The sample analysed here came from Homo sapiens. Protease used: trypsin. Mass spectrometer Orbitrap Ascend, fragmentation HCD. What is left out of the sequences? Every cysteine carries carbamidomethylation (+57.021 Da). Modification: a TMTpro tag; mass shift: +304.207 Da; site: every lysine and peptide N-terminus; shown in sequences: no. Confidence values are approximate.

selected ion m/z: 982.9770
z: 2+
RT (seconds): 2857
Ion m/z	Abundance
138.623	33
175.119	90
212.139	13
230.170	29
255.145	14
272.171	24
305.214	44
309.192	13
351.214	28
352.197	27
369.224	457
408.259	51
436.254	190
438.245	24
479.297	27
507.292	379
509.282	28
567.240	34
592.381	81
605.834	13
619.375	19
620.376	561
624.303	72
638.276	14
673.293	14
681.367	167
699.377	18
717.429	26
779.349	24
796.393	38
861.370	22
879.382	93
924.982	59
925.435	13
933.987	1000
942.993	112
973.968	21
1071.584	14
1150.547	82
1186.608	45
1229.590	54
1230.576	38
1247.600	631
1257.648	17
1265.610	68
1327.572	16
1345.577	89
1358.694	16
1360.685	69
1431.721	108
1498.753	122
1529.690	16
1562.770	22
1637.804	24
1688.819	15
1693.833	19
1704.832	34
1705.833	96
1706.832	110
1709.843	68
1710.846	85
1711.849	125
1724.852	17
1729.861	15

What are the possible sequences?
MALPPQEDATAS[+79.9663]PPR (0.99)

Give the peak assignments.
175.12 is y1 | 255.15 is y2-NH3 | 272.17 is y2 | 305.21 is cleaved tag | 351.21 is y3-H2O | 352.20 is y3-NH3 | 369.22 is y3 | 408.26 is a1 | 436.25 is b1 | 438.25 is y4-H3PO4 | 479.30 is a2 | 507.29 is b2 | 509.28 is y5-H3PO4 | 567.24 is y10-H2O(2+) | 592.38 is a3 | 620.38 is b3 | 624.30 is y12-H3PO4(2+) | 638.28 is int. PPQEDA | 673.29 is y12(2+) | 681.37 is y7-H3PO4 | 717.43 is b4 | 779.35 is y7 | 796.39 is y8-H3PO4 | 925.44 is y9-H3PO4 | 933.99 is prec-H3PO4(2+) | 973.97 is prec-H2O(2+) | 1071.58 is b7 | 1150.55 is y11-H3PO4 | 1186.61 is b8 | 1247.60 is y12-H3PO4 | 1257.65 is b9 | 1327.57 is y12-H2O | 1345.58 is y12 | 1358.69 is b10 | 1360.69 is y13-H3PO4 | 1431.72 is y14-H3PO4 | 1498.75 is b12-H3PO4 | 1529.69 is y14

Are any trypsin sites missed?
None.

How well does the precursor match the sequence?
We calculate m/z 982.9772, so the error is -0.2 ppm.